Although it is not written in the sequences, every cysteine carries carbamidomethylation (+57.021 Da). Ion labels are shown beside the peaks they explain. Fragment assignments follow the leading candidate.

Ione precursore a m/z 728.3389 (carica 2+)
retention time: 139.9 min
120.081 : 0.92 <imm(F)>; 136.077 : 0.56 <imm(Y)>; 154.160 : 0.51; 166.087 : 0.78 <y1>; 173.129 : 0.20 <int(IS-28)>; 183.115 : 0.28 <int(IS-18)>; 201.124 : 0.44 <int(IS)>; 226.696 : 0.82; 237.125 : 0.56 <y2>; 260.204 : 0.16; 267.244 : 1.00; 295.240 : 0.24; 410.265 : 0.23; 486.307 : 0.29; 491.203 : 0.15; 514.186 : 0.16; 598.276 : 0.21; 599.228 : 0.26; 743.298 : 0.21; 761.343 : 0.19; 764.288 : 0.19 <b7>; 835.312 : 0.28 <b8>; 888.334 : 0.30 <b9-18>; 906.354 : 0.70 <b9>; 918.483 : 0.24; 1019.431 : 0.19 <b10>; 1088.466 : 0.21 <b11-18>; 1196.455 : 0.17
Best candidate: YSGPEDDAAISLAF (prob. 0.90)
Formula: C65H94N14O24 | Monoisotopic mass: 1454.6565 Da | Matched intensity: 54% | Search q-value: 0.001 | Taxon: Homo sapiens

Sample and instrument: Biological source: Homo sapiens. Conditions of this sample: strain: HEK293T; material: nuclear extract; extract: pull-down with biotinylated G4-containing core promoter DNA; treatment: vehicle (DMSO). Digestion protease: trypsin. Fragmentation was carried out by HCD, with Orbitrap Exploris 480 as the instrument.